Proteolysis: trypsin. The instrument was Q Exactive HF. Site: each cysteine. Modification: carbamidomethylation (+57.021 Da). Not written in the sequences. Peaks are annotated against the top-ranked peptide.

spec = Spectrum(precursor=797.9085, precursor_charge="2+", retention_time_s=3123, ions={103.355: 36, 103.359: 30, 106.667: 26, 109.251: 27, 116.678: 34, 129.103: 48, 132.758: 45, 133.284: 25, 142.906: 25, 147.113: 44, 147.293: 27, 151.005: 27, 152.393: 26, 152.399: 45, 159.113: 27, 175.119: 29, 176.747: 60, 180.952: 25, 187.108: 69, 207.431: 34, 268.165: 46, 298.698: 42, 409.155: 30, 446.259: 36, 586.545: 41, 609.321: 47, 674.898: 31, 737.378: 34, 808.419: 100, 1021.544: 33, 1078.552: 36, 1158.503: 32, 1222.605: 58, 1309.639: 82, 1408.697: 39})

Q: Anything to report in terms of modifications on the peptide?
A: No modifications to list.

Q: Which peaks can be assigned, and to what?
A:
  808.419 y7
  1309.639 y13
  187.108 b2
  1222.605 y12
  129.103 y1-H2O
  609.321 y5
  268.165 b3-H2O
  147.113 y1
  1408.697 y14
  446.259 y4
  1078.552 y10
  737.378 y6
  159.113 a2

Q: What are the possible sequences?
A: {"VSVSGSGNVAQYAVEK": "very high"}

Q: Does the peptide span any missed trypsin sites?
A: No site was missed.

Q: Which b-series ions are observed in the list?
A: b2.

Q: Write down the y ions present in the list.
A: y1, y4, y5, y6, y7, y10, y12, y13 and y14.